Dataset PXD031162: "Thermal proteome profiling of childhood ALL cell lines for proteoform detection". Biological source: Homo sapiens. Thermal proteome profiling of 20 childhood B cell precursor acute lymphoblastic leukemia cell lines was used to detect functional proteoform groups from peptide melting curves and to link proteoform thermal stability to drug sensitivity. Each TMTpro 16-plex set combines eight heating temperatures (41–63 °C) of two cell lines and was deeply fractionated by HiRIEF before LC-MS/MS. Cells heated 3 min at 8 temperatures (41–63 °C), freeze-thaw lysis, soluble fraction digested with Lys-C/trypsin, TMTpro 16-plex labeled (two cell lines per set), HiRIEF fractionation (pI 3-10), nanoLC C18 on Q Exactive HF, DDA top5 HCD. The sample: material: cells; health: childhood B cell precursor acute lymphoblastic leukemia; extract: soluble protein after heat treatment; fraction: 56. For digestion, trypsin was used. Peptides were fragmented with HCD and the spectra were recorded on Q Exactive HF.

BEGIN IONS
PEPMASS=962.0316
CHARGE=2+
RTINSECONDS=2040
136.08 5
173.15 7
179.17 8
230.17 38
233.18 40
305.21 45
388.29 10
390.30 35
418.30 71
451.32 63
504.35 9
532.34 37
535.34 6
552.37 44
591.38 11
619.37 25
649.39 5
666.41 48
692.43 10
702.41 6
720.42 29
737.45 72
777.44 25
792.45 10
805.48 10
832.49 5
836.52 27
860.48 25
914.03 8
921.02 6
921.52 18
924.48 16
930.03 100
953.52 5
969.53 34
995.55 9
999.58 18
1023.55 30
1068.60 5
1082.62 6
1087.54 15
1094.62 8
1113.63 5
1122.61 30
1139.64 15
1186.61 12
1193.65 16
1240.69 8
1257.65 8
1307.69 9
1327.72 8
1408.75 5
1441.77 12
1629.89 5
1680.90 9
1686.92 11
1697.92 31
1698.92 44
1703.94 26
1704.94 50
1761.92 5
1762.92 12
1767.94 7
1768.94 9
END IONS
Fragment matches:
| m/z | ion |
|---|---|
| 930.03 | prec-CH4SO++ |
| 737.45 | y4+ |
| 418.30 | b1+ |
| 451.32 | y1+ |
| 666.41 | y3+ |
| 305.21 | intact tag |
| 552.37 | y2+ |
| 532.34 | b2+ |
| 390.30 | a1+ |
| 1122.61 | b8-CH4SO+ |
| 1023.55 | b7-CH4SO+ |
| 720.42 | b4+ |
| 836.52 | y5+ |
| 619.37 | b3+ |
| 860.48 | b6-CH4SO+ |
| 777.44 | b5+ |
| 999.58 | y6+ |
| 1193.65 | b9-CH4SO+ |
| 924.48 | b6+ |
| 1087.54 | b7+ |
| 1139.64 | y8-CH4SO+ |
| 1186.61 | b8+ |
| 1441.77 | y11-CH4SO+ |
| 591.38 | a3+ |
| 692.43 | a4+ |
| 504.35 | a2+ |
| 1307.69 | b10-CH4SO+ |
| 1327.72 | y10-CH4SO+ |
| 1240.69 | y9-CH4SO+ |
| 1257.65 | b9+ |
| 535.34 | y2-NH3+ |
| 702.41 | b4-H2O+ |
| 1082.62 | y7-CH4SO+ |
| 649.39 | y3-NH3+ |
| 136.08 | immonium Y |
| 953.52 | prec-NH3++ |
| 1408.75 | b11-CH4SO+ |
Rank 1: (+304.21)-LNSTGM(+15.99)YVANTK(+304.21) (confident)
Formula: C71[13C]14H141N17[15N]4O26S
Precursor mass error: +3.0 ppm
Matched intensity: 68%
Taxon: Homo sapiens
Order taken from the database: none